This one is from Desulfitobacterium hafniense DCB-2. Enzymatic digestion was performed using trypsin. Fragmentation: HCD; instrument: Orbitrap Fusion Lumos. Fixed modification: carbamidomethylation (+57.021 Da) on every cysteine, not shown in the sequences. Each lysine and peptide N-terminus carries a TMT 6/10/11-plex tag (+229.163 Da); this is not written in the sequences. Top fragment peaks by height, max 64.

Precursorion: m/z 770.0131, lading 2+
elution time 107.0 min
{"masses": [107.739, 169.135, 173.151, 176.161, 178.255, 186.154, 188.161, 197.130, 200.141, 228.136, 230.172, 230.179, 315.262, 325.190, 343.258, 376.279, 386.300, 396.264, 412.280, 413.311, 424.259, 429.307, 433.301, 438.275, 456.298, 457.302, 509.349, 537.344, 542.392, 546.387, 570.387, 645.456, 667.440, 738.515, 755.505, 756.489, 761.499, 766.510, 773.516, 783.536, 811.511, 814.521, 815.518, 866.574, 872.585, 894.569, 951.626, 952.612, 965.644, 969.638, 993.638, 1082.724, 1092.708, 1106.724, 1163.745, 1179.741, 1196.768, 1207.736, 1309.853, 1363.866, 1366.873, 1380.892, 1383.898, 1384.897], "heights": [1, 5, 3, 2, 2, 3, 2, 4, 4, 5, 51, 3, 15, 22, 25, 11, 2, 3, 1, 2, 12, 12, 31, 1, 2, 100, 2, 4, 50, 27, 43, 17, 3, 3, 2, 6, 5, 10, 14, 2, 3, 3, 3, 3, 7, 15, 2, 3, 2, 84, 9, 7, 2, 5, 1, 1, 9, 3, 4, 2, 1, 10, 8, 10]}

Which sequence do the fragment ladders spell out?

Precursor m/z 770.0131 at 2+ works out to 1538.012 Da neutral mass.

y ladder, read from the C-terminal end, beginning with water plus a proton (19.018):
y1 376.279: +357.261 = K(+229.16)
y2 433.301: +57.022 = G
y3 546.387: +113.086 = L/I
y4 645.456: +99.069 = V
y5 773.516: +128.060 = Q
y6 872.585: +99.069 = V
y7 969.638: +97.053 = P
y8 1082.724: +113.086 = L/I
y9 1196.768: +114.044 = N
MH+ exceeds the last y ion by 342.25, corresponding to L/I with the terminal +229.16

The b series is read from the N-terminus and starts from a proton (1.007):
b1 343.258: +342.251 = L/I with the terminal +229.16
b2 457.302: +114.044 = N
b3 570.387: +113.085 = L/I
b4 667.440: +97.053 = P
b5 766.510: +99.070 = V
b6 894.569: +128.059 = Q
b7 993.638: +99.069 = V
b8 1106.724: +113.086 = L/I
b9 1163.745: +57.021 = G
Spacing between the final b ion and MH+ minus water: 357.26 = K(+229.16)

The spectrum matches LNIPVQVLGK, whose calculated mass is 1537.996 Da. The steps do not tell L from I, so the letters chosen there are not shown by the ladders.

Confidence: high
Peak annotations: 169.135 [internal PV-CO], 197.130 [internal PV], 200.141 [internal NI-CO], 228.136 [internal NI], 230.172 [cleaved tag], 315.262 [a1], 325.190 [internal NIP], 343.258 [b1], 376.279 [y1], 424.259 [internal NIPV], 429.307 [a2], 433.301 [y2], 438.275 [internal IPVQ], 457.302 [b2], 537.344 [internal PVQVL], 542.392 [a3], 546.387 [y3], 570.387 [b3], 645.456 [y4], 667.440 [b4], 738.515 [a5], 756.489 [y5-NH3], 761.499 [precursor-NH3++], 766.510 [b5], 773.516 [y5], 866.574 [a6], 872.585 [y6], 894.569 [b6], 952.612 [y7-NH3], 965.644 [a7], 969.638 [y7], 993.638 [b7], 1082.724 [y8], 1106.724 [b8], 1163.745 [b9], 1179.741 [y9-NH3], 1196.768 [y9]